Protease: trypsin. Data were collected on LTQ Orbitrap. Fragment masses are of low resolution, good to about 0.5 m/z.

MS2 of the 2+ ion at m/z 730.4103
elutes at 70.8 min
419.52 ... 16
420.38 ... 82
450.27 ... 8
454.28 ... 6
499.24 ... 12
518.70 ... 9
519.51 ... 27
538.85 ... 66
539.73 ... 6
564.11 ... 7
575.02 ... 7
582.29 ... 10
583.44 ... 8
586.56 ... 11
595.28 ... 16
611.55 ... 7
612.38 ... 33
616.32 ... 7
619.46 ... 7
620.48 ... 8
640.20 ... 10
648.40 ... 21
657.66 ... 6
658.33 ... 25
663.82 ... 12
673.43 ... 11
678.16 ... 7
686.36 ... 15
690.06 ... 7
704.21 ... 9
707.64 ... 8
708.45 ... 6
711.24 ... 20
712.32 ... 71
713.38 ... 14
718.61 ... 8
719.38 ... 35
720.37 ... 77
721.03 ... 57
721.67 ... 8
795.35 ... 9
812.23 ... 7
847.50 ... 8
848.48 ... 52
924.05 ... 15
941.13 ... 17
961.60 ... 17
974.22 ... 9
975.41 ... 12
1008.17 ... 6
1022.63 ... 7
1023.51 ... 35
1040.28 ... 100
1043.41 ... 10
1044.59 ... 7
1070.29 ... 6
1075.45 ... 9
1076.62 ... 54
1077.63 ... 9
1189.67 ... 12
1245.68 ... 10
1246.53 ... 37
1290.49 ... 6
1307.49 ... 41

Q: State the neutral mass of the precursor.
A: Result 1458.806 Da; calc: (m/z − 1.00728) × 2.

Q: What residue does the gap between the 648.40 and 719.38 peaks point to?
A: Observed 70.98, residue mass 71.04, matched to alanine (A).

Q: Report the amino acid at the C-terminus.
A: Lysine, i.e. K.

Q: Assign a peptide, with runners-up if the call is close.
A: NVGLDIEAEVPAVK(+6) (99%)

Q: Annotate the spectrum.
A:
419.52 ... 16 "?"
420.38 ... 82 "y4"
450.27 ... 8 "?"
454.28 ... 6 "?"
499.24 ... 12 "b5"
518.70 ... 9 "?"
519.51 ... 27 "y5"
538.85 ... 66 "y10++"
539.73 ... 6 "?"
564.11 ... 7 "?"
575.02 ... 7 "?"
582.29 ... 10 "?"
583.44 ... 8 "?"
586.56 ... 11 "?"
595.28 ... 16 "b6-NH3"
611.55 ... 7 "?"
612.38 ... 33 "b6"
616.32 ... 7 "?"
619.46 ... 7 "?"
620.48 ... 8 "?"
640.20 ... 10 "?"
648.40 ... 21 "y6"
657.66 ... 6 "?"
658.33 ... 25 "?"
663.82 ... 12 "?"
673.43 ... 11 "y13++"
678.16 ... 7 "?"
686.36 ... 15 "?"
690.06 ... 7 "?"
704.21 ... 9 "?"
707.64 ... 8 "?"
708.45 ... 6 "?"
711.24 ... 20 "?"
712.32 ... 71 "?"
713.38 ... 14 "?"
718.61 ... 8 "?"
719.38 ... 35 "y7"
720.37 ... 77 "?"
721.03 ... 57 "prec-H2O++"
721.67 ... 8 "?"
795.35 ... 9 "b8-NH3"
812.23 ... 7 "b8"
847.50 ... 8 "?"
848.48 ... 52 "y8"
924.05 ... 15 "?"
941.13 ... 17 "?"
961.60 ... 17 "y9"
974.22 ... 9 "?"
975.41 ... 12 "?"
1008.17 ... 6 "?"
1022.63 ... 7 "b10-H2O"
1023.51 ... 35 "b10-NH3"
1040.28 ... 100 "b10"
1043.41 ... 10 "?"
1044.59 ... 7 "?"
1070.29 ... 6 "?"
1075.45 ... 9 "?"
1076.62 ... 54 "y10"
1077.63 ... 9 "y10 isotope"
1189.67 ... 12 "y11"
1245.68 ... 10 "?"
1246.53 ... 37 "y12"
1290.49 ... 6 "?"
1307.49 ... 41 "b13"